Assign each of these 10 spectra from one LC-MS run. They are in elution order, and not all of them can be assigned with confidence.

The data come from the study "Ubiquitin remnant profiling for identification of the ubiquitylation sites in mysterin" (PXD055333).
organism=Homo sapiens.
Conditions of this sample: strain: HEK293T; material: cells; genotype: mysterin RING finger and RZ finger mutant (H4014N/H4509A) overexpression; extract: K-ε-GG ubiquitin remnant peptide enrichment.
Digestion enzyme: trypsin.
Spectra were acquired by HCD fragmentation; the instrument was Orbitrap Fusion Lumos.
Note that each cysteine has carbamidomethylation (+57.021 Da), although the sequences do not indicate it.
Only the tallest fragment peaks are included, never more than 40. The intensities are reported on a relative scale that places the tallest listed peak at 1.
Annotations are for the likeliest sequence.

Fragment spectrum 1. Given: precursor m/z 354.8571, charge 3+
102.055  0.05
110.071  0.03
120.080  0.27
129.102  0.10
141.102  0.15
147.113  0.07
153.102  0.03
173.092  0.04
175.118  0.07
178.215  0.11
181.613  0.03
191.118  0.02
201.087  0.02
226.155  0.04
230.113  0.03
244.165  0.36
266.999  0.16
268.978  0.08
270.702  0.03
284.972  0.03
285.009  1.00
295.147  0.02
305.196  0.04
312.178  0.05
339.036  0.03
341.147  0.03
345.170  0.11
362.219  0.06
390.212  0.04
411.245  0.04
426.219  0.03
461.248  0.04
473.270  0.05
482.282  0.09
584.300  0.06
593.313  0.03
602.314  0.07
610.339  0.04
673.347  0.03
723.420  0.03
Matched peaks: 147.113 y1, 244.165 y2, 473.270 y4, 602.314 y5, 673.347 y6, 390.212 b2, 461.248 b3, 129.102 y1-H2O, 226.155 y2-H2O, 584.300 y5-H2O, 362.219 a2, 102.055 E immonium, 120.080 F immonium
Shortlist:
  K[+114.0429]FAETQPK, 0.99
Modified residues: a diglycine remnant of ubiquitin on K1 | Formula: C47H75N13O15 | Bonds covered: 5 of 7 | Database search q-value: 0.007 | Organism: Homo sapiens

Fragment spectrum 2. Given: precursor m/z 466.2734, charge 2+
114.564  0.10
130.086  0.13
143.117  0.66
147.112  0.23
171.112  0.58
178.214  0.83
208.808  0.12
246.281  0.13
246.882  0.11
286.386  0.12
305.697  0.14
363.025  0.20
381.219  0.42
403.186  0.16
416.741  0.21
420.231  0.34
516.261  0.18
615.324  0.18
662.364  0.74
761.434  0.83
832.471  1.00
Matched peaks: 147.112 y1, 420.231 y3, 662.364 y4, 761.434 y5, 381.219 y5(2+), 832.471 y6, 416.741 y6(2+), 171.112 b2, 130.086 y1-NH3, 143.117 a2, 516.261 int K[+114.0429]CI, 615.324 int VK[+114.0429]CI
Shortlist:
  VAVK[+114.0429]CIK, 0.98
Modified residues: a diglycine remnant of ubiquitin on K4 | Formula: C40H74N12O11S | Bonds covered: 5 of 6 | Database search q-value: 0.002

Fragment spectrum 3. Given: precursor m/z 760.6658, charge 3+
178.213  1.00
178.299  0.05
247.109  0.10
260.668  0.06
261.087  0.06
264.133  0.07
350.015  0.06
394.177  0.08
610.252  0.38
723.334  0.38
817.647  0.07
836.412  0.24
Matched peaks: 394.177 y3, 610.252 y5, 723.334 y6, 836.412 y7, 264.133 a2
Shortlist:
  QYMEEENYDK[+114.0429]IISECSK, 0.90
Modified residues: a diglycine remnant of ubiquitin on K10 | Formula: C95H146N24O37S2 | Bonds covered: 4 of 16 | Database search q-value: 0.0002 | Organism: Homo sapiens

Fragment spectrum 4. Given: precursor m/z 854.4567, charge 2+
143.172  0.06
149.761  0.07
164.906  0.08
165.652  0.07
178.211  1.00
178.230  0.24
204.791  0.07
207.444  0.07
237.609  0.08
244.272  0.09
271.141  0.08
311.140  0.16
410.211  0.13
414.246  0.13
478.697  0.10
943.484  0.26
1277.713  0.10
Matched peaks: 414.246 y4, 943.484 y9, 311.140 b2, 410.211 b3
Shortlist:
  YFVLK[+114.0429]LETADAPAR, 0.90
Modified residues: a diglycine remnant of ubiquitin on K5 | Formula: C78H122N20O23 | Bonds covered: 4 of 13 | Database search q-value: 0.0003 | Organism: Homo sapiens

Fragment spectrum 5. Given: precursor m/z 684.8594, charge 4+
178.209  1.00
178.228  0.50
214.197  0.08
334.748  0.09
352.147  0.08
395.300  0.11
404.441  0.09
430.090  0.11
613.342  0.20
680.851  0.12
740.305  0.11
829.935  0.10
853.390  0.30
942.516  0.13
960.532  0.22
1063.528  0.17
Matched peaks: 613.342 y5, 960.532 y8, 942.516 y15(2+), 740.305 b6, 853.390 b7, 1063.528 b9
Shortlist:
  DDMIHQLPLLTEK[+114.0429]QYIATIHSR, 0.60

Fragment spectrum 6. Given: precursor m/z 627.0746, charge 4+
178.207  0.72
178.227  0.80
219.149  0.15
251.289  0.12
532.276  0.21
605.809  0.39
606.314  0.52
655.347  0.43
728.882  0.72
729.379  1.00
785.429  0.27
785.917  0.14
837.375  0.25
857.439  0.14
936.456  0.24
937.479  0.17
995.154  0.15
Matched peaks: 532.276 y10(2+), 605.809 y11(2+), 655.347 y12(2+), 728.882 y13(2+), 785.429 y14(2+), 837.375 b7, 936.456 b8, 606.314 y11(2+) 13C, 729.379 y13(2+) 13C
Shortlist:
  MYKTTPDVIFVFGFRTHFGGGK, 0.90
Modified residues: none | Formula: C119H173N29O29S | Bonds covered: 6 of 21 | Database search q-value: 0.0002 | Organism: Homo sapiens

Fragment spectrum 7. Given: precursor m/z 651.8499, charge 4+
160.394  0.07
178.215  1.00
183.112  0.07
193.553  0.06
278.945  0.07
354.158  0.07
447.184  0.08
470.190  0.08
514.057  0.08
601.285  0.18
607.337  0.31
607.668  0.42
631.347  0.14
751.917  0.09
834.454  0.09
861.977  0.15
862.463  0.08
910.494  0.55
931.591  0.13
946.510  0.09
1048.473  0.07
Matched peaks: 931.591 y7, 751.917 y12(2+), 861.977 y14(2+), 910.494 y15(2+), 607.337 y15(3+), 601.285 b6, 470.190 b5-H2O, 607.668 y15(3+) 13C
Shortlist:
  EVSDGIIAPGYEEEALTILSKK[+114.0429]K, 0.30
  EVSDGIIAPGYEEEALTILSK[+114.0429]KK, 0.25
Too few site-determining ions to place the modification firmly.

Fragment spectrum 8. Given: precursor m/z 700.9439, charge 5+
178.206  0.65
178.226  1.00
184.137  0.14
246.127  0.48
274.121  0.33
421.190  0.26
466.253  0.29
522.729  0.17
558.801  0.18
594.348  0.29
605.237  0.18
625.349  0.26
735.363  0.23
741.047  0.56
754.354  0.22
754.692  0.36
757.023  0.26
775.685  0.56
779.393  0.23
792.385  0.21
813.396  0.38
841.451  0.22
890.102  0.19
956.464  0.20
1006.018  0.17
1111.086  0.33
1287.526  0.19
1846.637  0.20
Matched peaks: 466.253 y4, 594.348 y5, 558.801 y9(2+), 779.393 y12(2+), 775.685 y19(3+), 813.396 y20(3+), 274.121 b2, 421.190 b3, 246.127 a2
Shortlist:
  CLFIK[+114.0429]SSLLGSGDWHQYYDIVYM[+15.9949]KPHGR, 0.90
Modified residues: a diglycine remnant of ubiquitin on K5 and oxidation on M23 | Formula: C159H234N42O44S2 | Bonds covered: 8 of 27 | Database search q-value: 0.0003 | Organism: Homo sapiens

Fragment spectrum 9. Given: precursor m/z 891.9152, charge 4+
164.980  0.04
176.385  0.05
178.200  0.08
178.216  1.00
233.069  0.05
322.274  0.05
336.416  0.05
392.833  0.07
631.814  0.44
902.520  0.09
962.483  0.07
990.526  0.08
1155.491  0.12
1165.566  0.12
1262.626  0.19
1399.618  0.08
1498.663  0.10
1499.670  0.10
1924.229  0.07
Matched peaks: 1165.566 y9, 1262.626 y10, 631.814 y10(2+), 1155.491 b11, 1399.618 b13, 1498.663 b14, 1499.670 b26(2+)
Shortlist:
  SSEHINEGETAMLVCK[+114.0429]SESVPPVTDWAWYK, 0.60

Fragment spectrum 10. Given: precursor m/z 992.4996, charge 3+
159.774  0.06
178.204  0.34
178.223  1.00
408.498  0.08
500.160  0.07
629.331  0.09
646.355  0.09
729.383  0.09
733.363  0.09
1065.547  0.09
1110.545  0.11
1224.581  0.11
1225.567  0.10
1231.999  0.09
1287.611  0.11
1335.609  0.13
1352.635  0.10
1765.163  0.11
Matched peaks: 733.363 y6, 1110.545 y9, 1224.581 y10, 1352.635 y11, 729.383 b6, 1335.609 y11-NH3
Shortlist:
  TNSK[+114.0429]LAPEVLEDLVQNTEFSEQELK, 0.60